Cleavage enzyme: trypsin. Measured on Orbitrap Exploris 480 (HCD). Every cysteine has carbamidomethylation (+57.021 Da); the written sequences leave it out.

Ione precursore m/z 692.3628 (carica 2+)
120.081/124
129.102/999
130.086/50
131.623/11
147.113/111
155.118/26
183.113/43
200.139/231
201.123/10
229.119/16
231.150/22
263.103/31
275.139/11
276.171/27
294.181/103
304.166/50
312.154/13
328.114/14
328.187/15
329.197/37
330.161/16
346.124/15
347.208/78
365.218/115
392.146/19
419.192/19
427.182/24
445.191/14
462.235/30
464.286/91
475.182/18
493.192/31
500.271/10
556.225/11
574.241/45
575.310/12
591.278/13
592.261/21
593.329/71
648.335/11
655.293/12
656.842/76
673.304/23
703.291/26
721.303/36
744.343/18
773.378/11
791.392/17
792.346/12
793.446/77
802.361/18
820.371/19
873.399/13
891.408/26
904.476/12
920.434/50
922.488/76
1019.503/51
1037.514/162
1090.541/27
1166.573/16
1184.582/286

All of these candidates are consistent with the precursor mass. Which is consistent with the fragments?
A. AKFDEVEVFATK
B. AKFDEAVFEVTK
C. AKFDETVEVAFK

C; AKFDETVEVAFK. The b and y ion matches total 10 for A, 10 for B and 18 for C.

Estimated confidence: 0.99
Assigned peaks: 120.08 -> Imm-F, 129.10 -> y1-H2O, 130.09 -> y1-NH3, 147.11 -> y1, 183.11 -> b2-NH3, 200.14 -> b2, 201.12 -> internal-TV, 229.12 -> internal-VE, 263.10 -> internal-FD, 276.17 -> y2-H2O, 294.18 -> y2, 328.11 -> internal-DET-H2O, 328.19 -> internal-VEV, 329.20 -> b3-H2O, 346.12 -> internal-DET, 347.21 -> b3, 365.22 -> y3, 392.15 -> internal-FDE, 445.19 -> internal-DETV, 462.24 -> b4, 464.29 -> y4, 493.19 -> internal-FDET, 591.28 -> b5, 593.33 -> y5, 648.34 -> y11-NH3^2, 656.84 -> y11^2, 773.38 -> b7-H2O, 791.39 -> b7, 793.45 -> y7, 904.48 -> y8-H2O, 920.43 -> b8, 922.49 -> y8, 1019.50 -> b9, 1037.51 -> y9, 1090.54 -> b10, 1166.57 -> y10-H2O, 1184.58 -> y10